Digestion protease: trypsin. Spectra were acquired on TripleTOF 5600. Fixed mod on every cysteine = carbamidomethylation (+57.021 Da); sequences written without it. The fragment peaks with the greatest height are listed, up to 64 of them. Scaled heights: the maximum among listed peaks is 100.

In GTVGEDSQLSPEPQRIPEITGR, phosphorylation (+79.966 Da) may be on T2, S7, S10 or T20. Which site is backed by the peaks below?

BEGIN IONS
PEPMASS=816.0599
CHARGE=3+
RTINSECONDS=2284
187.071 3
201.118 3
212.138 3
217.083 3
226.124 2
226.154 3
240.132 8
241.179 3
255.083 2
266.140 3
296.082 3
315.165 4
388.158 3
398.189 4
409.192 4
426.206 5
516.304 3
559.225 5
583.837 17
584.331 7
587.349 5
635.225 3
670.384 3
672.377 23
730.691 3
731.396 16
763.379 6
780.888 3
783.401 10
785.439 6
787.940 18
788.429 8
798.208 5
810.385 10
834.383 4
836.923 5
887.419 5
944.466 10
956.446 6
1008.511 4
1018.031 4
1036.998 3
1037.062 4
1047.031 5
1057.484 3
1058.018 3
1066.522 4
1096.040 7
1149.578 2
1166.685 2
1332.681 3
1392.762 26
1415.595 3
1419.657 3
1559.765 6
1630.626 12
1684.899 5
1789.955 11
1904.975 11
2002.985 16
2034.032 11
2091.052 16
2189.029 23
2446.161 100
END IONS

S10 is the modified position, so the peptide reads GTVGEDSQLS(ph)PEPQRIPEITGR. y14^2 at 836.923, b9 at 887.419 and y13 at 1559.765: consistent with S10, not with S7. Supporting ion data: y16^2 at 944.466, y17 at 2002.985 and y19 at 2189.029. Fit: S10, not T2. The modification must be on S10, not on T20, to fit y10^2 at 583.837, y6 at 672.377 and y12 at 1392.762.

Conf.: confident
Matched peaks: 672.377 -> y6 | 785.439 -> y7 | 1166.685 -> y10 | 583.837 -> y10^2 | 1392.762 -> y12 | 1559.765 -> y13 | 836.923 -> y14^2 | 944.466 -> y16^2 | 2002.985 -> y17 | 1066.522 -> y18^2 | 2189.029 -> y19 | 315.165 -> b4 | 559.225 -> b6 | 887.419 -> b9 | 1057.484 -> b19^2 | 731.396 -> y13-H3PO4^2 | 787.940 -> y14-H3PO4^2 | 1789.955 -> y16-H3PO4 | 1904.975 -> y17-H3PO4 | 2034.032 -> y18-H3PO4 | 2091.052 -> y19-H3PO4 | 240.132 -> b3-H2O | 426.206 -> b5-H2O | 956.446 -> b10-H3PO4 | 1008.511 -> b19-H3PO4^2 | 783.401 -> precursor-H3PO4^3 | 810.385 -> precursor-NH3^3 | 2446.161 -> precursor | 187.071 -> int GE